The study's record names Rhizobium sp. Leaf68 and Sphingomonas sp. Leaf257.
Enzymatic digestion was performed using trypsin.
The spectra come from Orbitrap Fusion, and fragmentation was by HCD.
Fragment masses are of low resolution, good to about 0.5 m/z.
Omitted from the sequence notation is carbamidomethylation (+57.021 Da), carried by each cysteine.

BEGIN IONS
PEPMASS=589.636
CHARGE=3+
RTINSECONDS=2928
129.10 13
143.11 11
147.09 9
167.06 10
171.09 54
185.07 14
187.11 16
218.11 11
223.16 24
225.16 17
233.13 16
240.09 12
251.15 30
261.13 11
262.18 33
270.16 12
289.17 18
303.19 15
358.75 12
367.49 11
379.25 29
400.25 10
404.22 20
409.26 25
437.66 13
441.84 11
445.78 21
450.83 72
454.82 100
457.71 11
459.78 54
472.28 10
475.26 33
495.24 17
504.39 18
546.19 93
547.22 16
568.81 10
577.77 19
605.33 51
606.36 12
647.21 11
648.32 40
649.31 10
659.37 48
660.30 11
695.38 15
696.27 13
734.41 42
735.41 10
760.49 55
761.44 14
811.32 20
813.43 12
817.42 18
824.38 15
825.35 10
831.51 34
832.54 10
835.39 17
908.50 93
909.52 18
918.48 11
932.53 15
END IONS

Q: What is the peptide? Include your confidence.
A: HIAGPEETTATLAADAAK - 0.99

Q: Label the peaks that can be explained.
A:
y6: 546.19
y8: 760.49
b9-H2O 2+: 459.78
b6: 605.33
y7: 659.37
b7: 734.41
y9: 831.51
y5: 475.26
b2: 251.15
b4: 379.25
a2: 223.16
y4: 404.22
y3: 289.17
b10 2+: 504.39
b8-H2O: 817.42
b8: 835.39
b10-H2O 2+: 495.24
y6 isotope: 547.22
b2-H2O: 233.13
b6 2+: 303.19
y10: 932.53
y8 isotope: 761.44
y1-H2O: 129.10
b6 isotope: 606.36
b9-H2O: 918.48
y2: 218.11
y7 isotope: 660.30
y9 isotope: 832.54
b7 isotope: 735.41
y1: 147.09

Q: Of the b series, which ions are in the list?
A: b2, b4, b6, b7, b8 and b10.

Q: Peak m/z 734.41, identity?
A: Peak m/z 734.41 -> b7: the first 7 residues (HIAGPEE), charge 1+.

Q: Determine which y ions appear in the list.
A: y1, y2, y3, y4, y5, y6, y7, y8, y9 and y10.

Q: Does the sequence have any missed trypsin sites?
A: Missed cleavages: none.